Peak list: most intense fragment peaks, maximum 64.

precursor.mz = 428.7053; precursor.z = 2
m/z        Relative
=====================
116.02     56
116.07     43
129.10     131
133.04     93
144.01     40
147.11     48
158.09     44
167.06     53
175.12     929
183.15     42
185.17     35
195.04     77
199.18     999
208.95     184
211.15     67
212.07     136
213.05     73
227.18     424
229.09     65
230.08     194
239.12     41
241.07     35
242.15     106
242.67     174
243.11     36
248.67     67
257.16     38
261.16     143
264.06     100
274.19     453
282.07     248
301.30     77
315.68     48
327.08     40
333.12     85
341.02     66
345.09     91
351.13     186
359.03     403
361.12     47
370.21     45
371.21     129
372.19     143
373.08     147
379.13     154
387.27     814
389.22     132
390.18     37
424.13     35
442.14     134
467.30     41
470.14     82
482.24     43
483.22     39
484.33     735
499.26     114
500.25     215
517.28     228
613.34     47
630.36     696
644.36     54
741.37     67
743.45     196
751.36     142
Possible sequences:
1. DN[Ammonia-loss]C[Carbamidomethyl]PLVR (likely, 75%)
Identified fragments:
immonium C(cam)	133.04
y1-17	158.09
y1	175.12
b2-18	195.04
b2	213.05
y4(2+)	242.67
y2-17	257.16
y2	274.19
a3	345.09
b3	373.08
y3	387.27
a4	442.14
y4-17	467.30
b4	470.14
y4	484.33
y5	644.36
y6	741.37

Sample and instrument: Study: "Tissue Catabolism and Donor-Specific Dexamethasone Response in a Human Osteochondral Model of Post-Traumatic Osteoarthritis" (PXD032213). Origin (species): Homo sapiens. Sample details: material: explant culture medium; clinical group: normal (Collins grade 0-1); treatment: no treatment; time: pooled medium days 3-21; medium: low-glucose phenol red-free DMEM. Digestion was done with trypsin. MS/MS on Q Exactive HF-X, fragmentation by HCD.